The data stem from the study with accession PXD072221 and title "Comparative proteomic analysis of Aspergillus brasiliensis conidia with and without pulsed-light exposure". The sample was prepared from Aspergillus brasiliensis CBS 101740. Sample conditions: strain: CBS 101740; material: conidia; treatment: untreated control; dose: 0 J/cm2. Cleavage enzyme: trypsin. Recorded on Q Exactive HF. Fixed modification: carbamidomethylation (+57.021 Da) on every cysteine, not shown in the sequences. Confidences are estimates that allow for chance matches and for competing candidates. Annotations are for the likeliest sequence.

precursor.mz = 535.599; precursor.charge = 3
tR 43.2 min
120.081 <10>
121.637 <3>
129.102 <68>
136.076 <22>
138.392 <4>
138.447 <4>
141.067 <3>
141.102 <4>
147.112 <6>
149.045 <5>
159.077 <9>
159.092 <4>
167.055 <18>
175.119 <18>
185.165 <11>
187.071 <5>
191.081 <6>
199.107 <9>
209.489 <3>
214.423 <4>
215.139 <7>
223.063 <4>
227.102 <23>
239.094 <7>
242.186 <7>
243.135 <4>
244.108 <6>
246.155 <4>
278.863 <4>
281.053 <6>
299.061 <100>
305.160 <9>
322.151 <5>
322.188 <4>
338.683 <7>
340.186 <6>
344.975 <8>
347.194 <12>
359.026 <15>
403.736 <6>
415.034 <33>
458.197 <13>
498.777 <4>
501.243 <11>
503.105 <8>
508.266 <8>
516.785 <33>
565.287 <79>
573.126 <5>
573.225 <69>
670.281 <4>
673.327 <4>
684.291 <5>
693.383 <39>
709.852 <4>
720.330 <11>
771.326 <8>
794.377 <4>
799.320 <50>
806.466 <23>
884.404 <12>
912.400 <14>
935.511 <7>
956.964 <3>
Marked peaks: 120.081 is Imm-F, 159.077 is a2, 159.092 is Imm-W, 175.119 is y1, 187.071 is b2, 199.107 is internal PE-CO, 215.139 is internal EL-CO, 227.102 is internal PE, 242.186 is internal LK, 243.135 is internal EL, 244.108 is internal GW, 305.160 is y2-NH3, 322.188 is y2, 338.683 is y5-NH3++, 340.186 is internal PEL, 347.194 is y5++, 403.736 is y6++, 458.197 is b4, 508.266 is y3, 516.785 is y8++, 565.287 is y4, 573.225 is b5, 670.281 is b6, 693.383 is y5, 709.852 is y11++, 771.326 is a7, 799.320 is b7, 806.466 is y6, 884.404 is a8, 912.400 is b8, 935.511 is y7
Potential peptides:
- DADRDPELKGWFR: 0.99
Modifications: none; Formula: C71H105N21O22; Monoisotopic mass: 1603.7743 Da; Explained intensity: 56%; Bond coverage: 10 of 12; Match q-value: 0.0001; From protein: Uncharacterized protein (ASPBRDRAFT_119451, A0A1L9USW0); Species: Aspergillus brasiliensis; Residues whose order the peaks leave open: D1-A2, D3-R4